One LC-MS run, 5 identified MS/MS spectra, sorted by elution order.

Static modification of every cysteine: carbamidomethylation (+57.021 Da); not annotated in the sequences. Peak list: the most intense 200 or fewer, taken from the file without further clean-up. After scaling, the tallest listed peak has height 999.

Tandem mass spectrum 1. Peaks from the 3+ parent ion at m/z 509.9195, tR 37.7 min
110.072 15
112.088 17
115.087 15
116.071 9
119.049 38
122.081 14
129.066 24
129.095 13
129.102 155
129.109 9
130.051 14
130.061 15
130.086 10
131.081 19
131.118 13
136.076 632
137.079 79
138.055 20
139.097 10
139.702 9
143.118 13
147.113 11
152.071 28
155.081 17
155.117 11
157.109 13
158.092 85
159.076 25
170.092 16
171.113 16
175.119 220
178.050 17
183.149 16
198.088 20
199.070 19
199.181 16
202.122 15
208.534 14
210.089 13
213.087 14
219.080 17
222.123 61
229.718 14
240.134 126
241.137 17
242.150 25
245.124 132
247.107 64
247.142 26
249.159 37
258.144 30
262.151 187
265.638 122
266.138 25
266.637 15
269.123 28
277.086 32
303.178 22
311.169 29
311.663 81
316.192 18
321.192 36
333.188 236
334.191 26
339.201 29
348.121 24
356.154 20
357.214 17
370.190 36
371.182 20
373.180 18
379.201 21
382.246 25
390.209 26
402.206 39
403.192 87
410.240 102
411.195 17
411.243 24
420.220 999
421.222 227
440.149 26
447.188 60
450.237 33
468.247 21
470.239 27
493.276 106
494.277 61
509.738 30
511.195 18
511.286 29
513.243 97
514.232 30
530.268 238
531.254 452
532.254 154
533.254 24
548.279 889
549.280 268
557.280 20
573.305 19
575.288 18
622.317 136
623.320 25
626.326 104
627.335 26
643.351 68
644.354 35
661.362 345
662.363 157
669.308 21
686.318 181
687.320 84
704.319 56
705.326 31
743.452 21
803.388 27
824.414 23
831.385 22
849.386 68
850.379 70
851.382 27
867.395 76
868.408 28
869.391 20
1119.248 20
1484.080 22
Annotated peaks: y1 +R at 175.12; y2 +S at 262.15; y3 +A at 333.19; y4 +S at 420.22; y5 +Q at 548.28; y6 +L at 661.36; b2 +EK at 258.14; b3 +V at 357.21; b5 +AM[+15.9949] at 575.29; b7 +EY at 867.40; y1-H2O at 157.11; y1-NH3 at 158.09; y2-NH3 at 245.12; y4-H2O at 402.21; y4-NH3 at 403.19; y5-H2O at 530.27; y5-NH3 at 531.25; y5-H2O(2+) at 265.64; y6-H2O at 643.35; b2-H2O at 240.13; b3-H2O at 339.20; b4-H2O at 410.24; b5-CH4SO at 511.29; b5-H2O at 557.28; b6-H2O at 686.32; b7-CH4SO at 803.39; b7-H2O at 849.39; internal SA-CO at 131.08; internal VA-CO at 143.12; internal SA at 159.08; internal VA at 171.11; internal AM[+15.9949] at 219.08; internal LQ at 242.15; internal M[+15.9949]E at 277.09; internal AM[+15.9949]E at 348.12; internal M[+15.9949]EY at 440.15; internal VAM[+15.9949]E at 447.19; R-NH3 immonium at 112.09; Y immonium at 136.08; Y immonium isotope at 137.08; b2-H2O isotope at 241.14; y5-H2O(2+) isotope at 266.14; y5-H2O(2+) 2nd isotope at 266.64; y3 isotope at 334.19; b4-H2O isotope at 411.24; y4 isotope at 421.22; y5-NH3 isotope at 532.25; y5-NH3 2nd isotope at 533.25; y5 isotope at 549.28; y6-H2O isotope at 644.35; y6 isotope at 662.36; b6-H2O isotope at 687.32
Suggested sequence: EKVAM[+15.9949]EYLQSASR - high, 99%
Bond coverage: 9 of 12 | Protein match: Receptor-type tyrosine-protein phosphatase R (PTPRR, Q15256) | Measured neutral mass: 1526.737 Da

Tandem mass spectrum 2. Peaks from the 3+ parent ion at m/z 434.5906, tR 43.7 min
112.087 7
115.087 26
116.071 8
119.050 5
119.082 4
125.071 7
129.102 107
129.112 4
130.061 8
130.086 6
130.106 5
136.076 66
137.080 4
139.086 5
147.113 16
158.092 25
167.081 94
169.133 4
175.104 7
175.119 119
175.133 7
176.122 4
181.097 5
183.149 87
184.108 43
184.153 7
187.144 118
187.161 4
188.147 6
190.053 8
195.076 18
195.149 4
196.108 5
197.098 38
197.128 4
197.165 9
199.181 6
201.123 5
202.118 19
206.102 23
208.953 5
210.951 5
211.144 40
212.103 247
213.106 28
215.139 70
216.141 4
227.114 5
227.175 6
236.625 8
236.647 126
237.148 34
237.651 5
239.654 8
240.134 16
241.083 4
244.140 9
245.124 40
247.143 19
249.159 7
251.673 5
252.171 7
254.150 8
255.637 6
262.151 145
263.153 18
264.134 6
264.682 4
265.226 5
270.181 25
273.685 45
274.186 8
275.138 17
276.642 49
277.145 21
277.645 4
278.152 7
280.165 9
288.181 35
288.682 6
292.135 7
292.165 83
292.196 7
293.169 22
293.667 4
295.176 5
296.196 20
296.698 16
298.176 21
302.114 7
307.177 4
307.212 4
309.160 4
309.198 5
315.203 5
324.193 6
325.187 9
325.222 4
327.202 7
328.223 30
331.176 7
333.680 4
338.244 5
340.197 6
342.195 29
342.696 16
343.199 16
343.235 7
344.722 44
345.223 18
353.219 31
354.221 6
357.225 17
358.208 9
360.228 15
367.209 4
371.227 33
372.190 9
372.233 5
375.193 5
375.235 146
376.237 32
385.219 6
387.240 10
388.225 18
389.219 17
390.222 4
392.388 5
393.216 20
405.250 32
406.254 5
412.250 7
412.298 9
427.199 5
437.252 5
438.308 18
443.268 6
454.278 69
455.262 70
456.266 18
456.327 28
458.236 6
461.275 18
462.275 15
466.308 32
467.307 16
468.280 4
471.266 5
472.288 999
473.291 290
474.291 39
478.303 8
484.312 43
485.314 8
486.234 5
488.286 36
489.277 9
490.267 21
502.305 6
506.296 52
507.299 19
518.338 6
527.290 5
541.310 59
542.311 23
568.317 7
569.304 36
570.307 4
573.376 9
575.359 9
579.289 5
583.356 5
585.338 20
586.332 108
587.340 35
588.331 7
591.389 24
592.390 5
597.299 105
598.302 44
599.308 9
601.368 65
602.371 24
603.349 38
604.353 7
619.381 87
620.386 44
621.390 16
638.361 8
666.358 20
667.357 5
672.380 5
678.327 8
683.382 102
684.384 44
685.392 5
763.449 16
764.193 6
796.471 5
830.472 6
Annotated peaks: y1 +R at 175.12; y2 +S at 262.15; y3 +L at 375.24; y4 +P at 472.29; y4(2+) at 236.65; y5 +N at 586.33; y5(2+) at 293.67; y6 +P at 683.38; y6(2+) at 342.20; y7 +L at 796.47; b2 +YK at 292.17; b3 +T at 393.22; b4 +I at 506.30; b5 +L at 619.38; b7 +PN at 830.47; y1-NH3 at 158.09; y2-H2O at 244.14; y2-NH3 at 245.12; y3-H2O at 357.23; y3-NH3 at 358.21; y4-H2O at 454.28; y4-NH3 at 455.26; y5-H2O at 568.32; y5-NH3 at 569.30; y6-NH3 at 666.36; y6-NH3(2+) at 333.68; b2-NH3 at 275.14; b4-H2O at 488.29; b5-H2O at 601.37; a4 at 478.30; a5 at 591.39; internal LP-CO at 183.15; internal PN-CO at 184.11; internal TI-CO at 187.14; internal TI-H2O at 197.13; internal IL-CO at 199.18; internal LS at 201.12; internal LP at 211.14; internal PN at 212.10; internal TI at 215.14; internal IL at 227.18; internal PLS-H2O at 280.17; internal PLS at 298.18; internal LPN at 325.19; internal KTI-H2O at 325.22; internal TIL at 328.22; internal KTI at 343.24; R-NH3 immonium at 112.09; R immonium at 129.11; Y immonium at 136.08; Y immonium isotope at 137.08; y1 isotope at 176.12; internal LP-CO isotope at 184.15; internal TI-CO isotope at 188.15; internal PN isotope at 213.11; internal TI isotope at 216.14; y4(2+) isotope at 237.15; y4(2+) 2nd isotope at 237.65; y2 isotope at 263.15; b2 isotope at 293.17; y6(2+) isotope at 342.70; y3 isotope at 376.24; y4-NH3 isotope at 456.27; y4 isotope at 473.29; y4 2nd isotope at 474.29; b4 isotope at 507.30; y5-NH3 isotope at 570.31; y5 isotope at 587.34; a5 isotope at 592.39; b5-H2O isotope at 602.37; b5 isotope at 620.39; b5 2nd isotope at 621.39; y6-NH3 isotope at 667.36; y6 isotope at 684.38; y6 2nd isotope at 685.39
Suggested sequence: YKTILPNPLSR - high, 99%
Bond coverage: 9 of 10 | Protein match: Receptor-type tyrosine-protein phosphatase R (PTPRR, Q15256) | Measured neutral mass: 1300.750 Da

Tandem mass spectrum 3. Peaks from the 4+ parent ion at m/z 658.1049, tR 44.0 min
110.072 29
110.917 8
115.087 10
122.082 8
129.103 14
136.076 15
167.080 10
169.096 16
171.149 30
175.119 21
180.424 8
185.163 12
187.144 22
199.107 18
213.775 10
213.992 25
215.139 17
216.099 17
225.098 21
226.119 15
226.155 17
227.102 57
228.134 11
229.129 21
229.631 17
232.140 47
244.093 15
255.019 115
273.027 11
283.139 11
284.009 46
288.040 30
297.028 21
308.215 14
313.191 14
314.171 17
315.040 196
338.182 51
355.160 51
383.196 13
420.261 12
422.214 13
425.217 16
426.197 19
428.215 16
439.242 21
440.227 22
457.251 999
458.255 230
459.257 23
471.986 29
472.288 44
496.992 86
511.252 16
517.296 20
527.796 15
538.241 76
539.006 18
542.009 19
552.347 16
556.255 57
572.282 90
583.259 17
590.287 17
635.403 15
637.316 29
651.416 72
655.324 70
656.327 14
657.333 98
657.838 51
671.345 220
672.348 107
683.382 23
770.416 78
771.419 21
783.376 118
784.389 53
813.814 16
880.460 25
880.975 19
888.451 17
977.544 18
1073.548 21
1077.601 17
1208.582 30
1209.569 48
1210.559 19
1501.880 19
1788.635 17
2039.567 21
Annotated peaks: y1 +R at 175.12; y2 +G at 232.14; y4 +PQ at 457.25; y4(2+) at 229.13; y5 +D at 572.28; y6 +V at 671.35; y7 +V at 770.42; b3 +TVH at 338.18; b4 +S at 425.22; b5 +M at 556.26; b6 +V at 655.32; b7 +Q at 783.38; b11 at 1208.58; b16(2+) at 880.46; y4-H2O at 439.24; y4-NH3 at 440.23; b5-H2O at 538.24; b6-H2O at 637.32; internal AP at 169.10; internal PE-CO at 199.11; internal HS at 225.10; internal QP at 226.12; internal PK at 226.16; internal PE at 227.10; internal VQ at 228.13; internal PQG at 283.14; internal VVD at 314.17; internal QPE at 355.16; internal PEQA at 426.20; internal PKVLN at 552.35; internal PKVLNV at 651.42; H immonium at 110.07; y4 isotope at 458.26; y4 2nd isotope at 459.26; b6 isotope at 656.33; y6 isotope at 672.35; y7 isotope at 771.42
Suggested sequence: TVHSMVQPEQAPKVLNVVVDPQGR selected as M+1 - fairly high, 90%
Bond coverage: 13 of 23 | Protein match: Receptor-type tyrosine-protein phosphatase R (PTPRR, Q15256) | Measured neutral mass: 2628.390 Da (M+1 peak)

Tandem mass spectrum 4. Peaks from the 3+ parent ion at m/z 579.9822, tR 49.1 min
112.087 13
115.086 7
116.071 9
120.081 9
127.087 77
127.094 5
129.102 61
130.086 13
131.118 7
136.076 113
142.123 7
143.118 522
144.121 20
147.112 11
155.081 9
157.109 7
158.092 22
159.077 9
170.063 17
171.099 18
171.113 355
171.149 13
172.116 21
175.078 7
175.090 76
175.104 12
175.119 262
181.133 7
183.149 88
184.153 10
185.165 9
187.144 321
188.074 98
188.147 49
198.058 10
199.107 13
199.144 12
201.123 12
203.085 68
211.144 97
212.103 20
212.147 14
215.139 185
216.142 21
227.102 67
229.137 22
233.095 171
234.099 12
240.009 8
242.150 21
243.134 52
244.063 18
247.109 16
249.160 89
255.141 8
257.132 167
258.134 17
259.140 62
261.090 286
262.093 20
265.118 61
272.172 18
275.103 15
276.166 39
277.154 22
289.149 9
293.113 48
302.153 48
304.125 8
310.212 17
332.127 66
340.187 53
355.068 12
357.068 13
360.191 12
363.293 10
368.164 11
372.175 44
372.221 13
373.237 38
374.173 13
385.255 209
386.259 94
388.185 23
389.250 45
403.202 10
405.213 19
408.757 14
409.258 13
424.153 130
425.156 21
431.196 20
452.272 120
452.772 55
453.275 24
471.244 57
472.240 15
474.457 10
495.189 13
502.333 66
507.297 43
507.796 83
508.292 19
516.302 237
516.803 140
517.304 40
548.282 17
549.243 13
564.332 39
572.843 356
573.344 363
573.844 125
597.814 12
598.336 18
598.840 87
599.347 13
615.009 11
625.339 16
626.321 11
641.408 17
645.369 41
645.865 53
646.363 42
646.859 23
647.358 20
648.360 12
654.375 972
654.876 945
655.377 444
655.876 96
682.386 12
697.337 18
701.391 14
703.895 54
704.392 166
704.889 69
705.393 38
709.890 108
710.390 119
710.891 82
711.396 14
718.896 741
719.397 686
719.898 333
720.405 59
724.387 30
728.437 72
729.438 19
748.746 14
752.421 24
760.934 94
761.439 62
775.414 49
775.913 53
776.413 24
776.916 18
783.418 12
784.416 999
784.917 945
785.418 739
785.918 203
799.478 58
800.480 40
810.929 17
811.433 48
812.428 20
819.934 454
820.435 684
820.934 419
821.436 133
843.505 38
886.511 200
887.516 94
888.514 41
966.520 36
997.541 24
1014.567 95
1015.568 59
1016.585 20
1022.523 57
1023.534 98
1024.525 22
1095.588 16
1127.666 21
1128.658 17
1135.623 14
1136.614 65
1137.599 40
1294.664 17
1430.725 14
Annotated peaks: y1 +R at 175.12; y2 +T at 276.17; y3 +L at 389.25; y4 +I at 502.33; y6(2+) +SR at 373.24; y7(2+) +A at 408.76; y8(2+) +S at 452.27; y9(2+) +Q at 516.30; y10(2+) +L at 572.84; y11(2+) +Y at 654.38; y12(2+) +E at 718.90; y13(2+) +M at 784.42; y14(2+) +A at 819.93; b2 +VA at 171.11; b3 +M at 302.15; b4 +E at 431.20; y1-H2O at 157.11; y1-NH3 at 158.09; y2-NH3 at 259.14; y3-NH3 at 372.22; y5-NH3 at 641.41; y6-NH3 at 728.44; y7-NH3 at 799.48; y8-NH3 at 886.51; y9-NH3 at 1014.57; y9-H2O(2+) at 507.30; y10-NH3(2+) at 564.33; y11-H2O(2+) at 645.37; y11-NH3(2+) at 645.87; y12-H2O(2+) at 709.89; y13-H2O(2+) at 775.41; y14-H2O(2+) at 810.93; a2 at 143.12; a4 at 403.20; internal SA at 159.08; internal AM-CO at 175.09; internal LT-CO at 187.14; internal AM at 203.09; internal LT at 215.14; internal ME-CO at 233.10; internal LQ at 242.15; internal YL-CO at 249.16; internal ME at 261.09; internal EY-CO at 265.12; internal EY-H2O at 275.10; internal YL at 277.15; internal EY at 293.11; internal AME at 332.13; internal YLQ at 405.21; internal MEY at 424.15; internal AMEY at 495.19; R-NH3 immonium at 112.09; Y immonium at 136.08; a2 isotope at 144.12; b2 isotope at 172.12; internal LT-CO isotope at 188.15; internal LT isotope at 216.14; internal ME-CO isotope at 234.10; internal ME isotope at 262.09; y7(2+) isotope at 409.26; internal MEY isotope at 425.16; y8(2+) isotope at 452.77; y8(2+) 2nd isotope at 453.28; y9(2+) isotope at 516.80; y9(2+) 2nd isotope at 517.30; y10(2+) isotope at 573.34; y10(2+) 2nd isotope at 573.84; y11-NH3(2+) isotope at 646.36; y11-NH3(2+) 2nd isotope at 646.86; y11-NH3(2+) 3rd isotope at 647.36; y11(2+) isotope at 654.88; y11(2+) 2nd isotope at 655.38; y11(2+) 3rd isotope at 655.88; y12-H2O(2+) isotope at 710.39; y12-H2O(2+) 2nd isotope at 710.89; y12-H2O(2+) 3rd isotope at 711.40; y12(2+) isotope at 719.40; y12(2+) 2nd isotope at 719.90; y12(2+) 3rd isotope at 720.41; y6-NH3 isotope at 729.44; y13-H2O(2+) isotope at 775.91; y13-H2O(2+) 2nd isotope at 776.41; y13-H2O(2+) 3rd isotope at 776.92; y13(2+) isotope at 784.92; y13(2+) 2nd isotope at 785.42; y13(2+) 3rd isotope at 785.92; y7-NH3 isotope at 800.48; y14(2+) isotope at 820.44; y14(2+) 2nd isotope at 820.93; y14(2+) 3rd isotope at 821.44; y8-NH3 isotope at 887.52; y8-NH3 2nd isotope at 888.51; y9-NH3 isotope at 1015.57
Suggested sequence: VAMEYLQSASRILTR - high, 99%
Bond coverage: 13 of 14 | Protein match: Receptor-type tyrosine-protein phosphatase R (PTPRR, Q15256) | Measured neutral mass: 1736.925 Da

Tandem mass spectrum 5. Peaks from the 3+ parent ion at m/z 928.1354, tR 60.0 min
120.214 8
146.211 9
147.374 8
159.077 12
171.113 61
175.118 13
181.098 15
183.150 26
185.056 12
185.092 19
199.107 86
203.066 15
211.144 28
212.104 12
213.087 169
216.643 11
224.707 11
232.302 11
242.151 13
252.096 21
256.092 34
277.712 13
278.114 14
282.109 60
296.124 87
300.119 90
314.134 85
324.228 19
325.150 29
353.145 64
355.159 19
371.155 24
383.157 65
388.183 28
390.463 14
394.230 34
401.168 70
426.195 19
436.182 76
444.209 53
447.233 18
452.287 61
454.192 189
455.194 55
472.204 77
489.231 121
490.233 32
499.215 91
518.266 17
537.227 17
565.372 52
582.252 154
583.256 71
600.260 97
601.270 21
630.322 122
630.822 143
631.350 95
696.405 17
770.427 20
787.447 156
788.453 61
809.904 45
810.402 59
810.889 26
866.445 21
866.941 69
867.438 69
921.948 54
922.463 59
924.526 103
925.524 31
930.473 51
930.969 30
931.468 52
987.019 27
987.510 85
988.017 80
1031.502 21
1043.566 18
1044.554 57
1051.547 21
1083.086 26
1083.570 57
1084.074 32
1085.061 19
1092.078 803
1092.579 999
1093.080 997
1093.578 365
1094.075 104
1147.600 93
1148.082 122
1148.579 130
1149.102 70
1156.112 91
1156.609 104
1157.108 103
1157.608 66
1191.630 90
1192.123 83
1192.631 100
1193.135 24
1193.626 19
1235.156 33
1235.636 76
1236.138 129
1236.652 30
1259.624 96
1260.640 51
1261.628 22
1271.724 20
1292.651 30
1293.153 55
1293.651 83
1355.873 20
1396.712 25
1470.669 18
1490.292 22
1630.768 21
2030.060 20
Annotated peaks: y1 +R at 175.12; y4 +SQG at 447.23; y5 +A at 518.27; y6 +L at 631.35; y7 +R at 787.45; y7(2+) at 394.23; y9 +ED at 1031.50; y11 +VE at 1259.62; y11(2+) at 630.32; y14(2+) +MLD at 809.90; y15(2+) +L at 866.45; y16(2+) +Q at 930.47; y17(2+) +L at 987.02; y18(2+) +L at 1043.57; y19(2+) +P at 1092.08; y20(2+) +Q at 1156.11; y21(2+) +A at 1191.63; y22(2+) +S at 1235.16; y23(2+) +D at 1292.65; b2 +TP at 199.11; b3 +D at 314.13; b4 +S at 401.17; b5 +A at 472.20; b6 +Q at 600.26; b8 +PL at 810.40; b10 +LQ at 1051.55; y7-NH3 at 770.43; y16-NH3(2+) at 921.95; y19-H2O(2+) at 1083.09; y19-NH3(2+) at 1083.57; b2-H2O at 181.10; b3-H2O at 296.12; b4-H2O at 383.16; b5-H2O at 454.19; b6-H2O at 582.25; b11-NH3 at 1147.60; a2 at 171.11; a5 at 444.21; precursor-NH3(3+) at 922.46; internal SA at 159.08; internal PL-CO at 183.15; internal DS-H2O at 185.06; internal PD-CO at 185.09; internal DS at 203.07; internal PL at 211.14; internal PD at 213.09; internal LQ at 242.15; internal PDS-H2O at 282.11; internal PDS at 300.12; internal PLL at 324.23; internal PDSA at 371.16; internal QPLL at 452.29; internal PDSAQ at 499.22; internal PLLQL at 565.37; b5-H2O isotope at 455.19; b6-H2O isotope at 583.26; y11(2+) isotope at 630.82; y7 isotope at 788.45; y16(2+) isotope at 930.97; y16(2+) 2nd isotope at 931.47; y19-NH3(2+) isotope at 1084.07; y19(2+) isotope at 1092.58; y19(2+) 2nd isotope at 1093.08; y19(2+) 3rd isotope at 1093.58; y20(2+) isotope at 1156.61; y20(2+) 2nd isotope at 1157.11; y20(2+) 3rd isotope at 1157.61; y21(2+) isotope at 1192.12; y21(2+) 2nd isotope at 1192.63; y21(2+) 3rd isotope at 1193.14; y23(2+) isotope at 1293.15; y23(2+) 2nd isotope at 1293.65
Suggested sequence: TPDSAQPLLQLMLDVEEDRLASQGR - high, 99%
Bond coverage: 17 of 24 | Protein match: Receptor-type tyrosine-protein phosphatase R (PTPRR, Q15256) | Measured neutral mass: 2781.384 Da

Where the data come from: The biological material was derived from Homo sapiens. Digested with trypsin. Fragmentation used: HCD.